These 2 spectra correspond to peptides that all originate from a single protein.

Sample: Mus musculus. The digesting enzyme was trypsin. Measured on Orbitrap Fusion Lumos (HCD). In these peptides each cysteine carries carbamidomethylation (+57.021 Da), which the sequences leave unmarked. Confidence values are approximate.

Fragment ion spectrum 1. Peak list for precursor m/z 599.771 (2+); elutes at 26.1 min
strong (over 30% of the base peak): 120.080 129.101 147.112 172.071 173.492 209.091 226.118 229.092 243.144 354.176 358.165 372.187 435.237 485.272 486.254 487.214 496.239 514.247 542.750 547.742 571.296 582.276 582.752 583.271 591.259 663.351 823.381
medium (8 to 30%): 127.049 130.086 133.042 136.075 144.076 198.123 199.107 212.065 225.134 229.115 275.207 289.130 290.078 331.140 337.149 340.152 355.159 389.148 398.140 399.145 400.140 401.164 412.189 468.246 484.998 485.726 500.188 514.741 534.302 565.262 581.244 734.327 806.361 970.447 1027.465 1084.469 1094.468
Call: NGGFCEVCKK 99%
Identified fragments: {"y1 +K": 147.112, "y2 +K": 275.207, "y3 +C": 435.237, "y4 +V": 534.302, "y5 +E": 663.351, "y6 +C": 823.381, "y6++": 412.189, "y7 +F": 970.447, "y7++": 485.726, "y8 +G": 1027.465, "y8++": 514.247, "y9++ +G": 542.750, "b2 +NG": 172.071, "b3 +G": 229.092, "y1-H2O": 129.101, "y1-NH3": 130.086, "y6-NH3": 806.361, "b3-NH3": 212.065, "a2": 144.076, "precursor-NH3++": 591.259, "int. CEV": 389.148, "imm(F)": 120.080, "imm(C(cam))": 133.042}

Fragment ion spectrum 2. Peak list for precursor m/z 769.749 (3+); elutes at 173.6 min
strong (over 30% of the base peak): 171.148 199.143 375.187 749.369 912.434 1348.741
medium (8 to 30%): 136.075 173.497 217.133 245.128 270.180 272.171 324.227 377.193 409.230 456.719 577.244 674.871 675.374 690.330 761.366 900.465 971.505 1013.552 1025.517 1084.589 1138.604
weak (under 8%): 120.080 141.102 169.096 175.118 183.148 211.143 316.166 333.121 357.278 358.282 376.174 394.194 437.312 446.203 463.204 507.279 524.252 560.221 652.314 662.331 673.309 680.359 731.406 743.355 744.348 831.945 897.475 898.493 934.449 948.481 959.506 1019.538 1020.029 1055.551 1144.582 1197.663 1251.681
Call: VVAPFMSNIPLLLYPQDHPR 99%
Identified fragments: {"y1 +R": 175.118, "y2 +P": 272.171, "y3 +H": 409.230, "y4 +D": 524.252, "y5 +Q": 652.314, "y6 +P": 749.369, "y6++": 375.187, "y7 +Y": 912.434, "y7++": 456.719, "y8 +L": 1025.517, "y9 +L": 1138.604, "y10 +L": 1251.681, "y11 +P": 1348.741, "y11++": 674.871, "y12++ +I": 731.406, "y14++ +SN": 831.945, "y15++ +M": 897.475, "y17++ +PF": 1019.538, "b2 +VV": 199.143, "b3 +A": 270.180, "b9": 959.506, "a2": 171.148, "int. AP-CO": 141.102, "int. AP": 169.096, "int. IP-CO": 183.148, "int. IP": 211.143, "int. PF-CO": 217.133, "int. PF": 245.128, "int. APF": 316.166, "int. IPL": 324.227, "int. MSN": 333.121, "int. IPLL": 437.312, "int. MSNI": 446.203, "int. PFMSN": 577.244, "int. PFMSNI": 690.330, "imm(F)": 120.080, "imm(Y)": 136.075, "y11++ M+1": 675.374}

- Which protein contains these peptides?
  Prosaposin (Psap, Q61207).

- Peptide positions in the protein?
  VVAPFMSNIPLLLYPQDHPR (166-185), NGGFCEVCKK (438-447).

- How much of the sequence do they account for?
  30/557 residues (5%).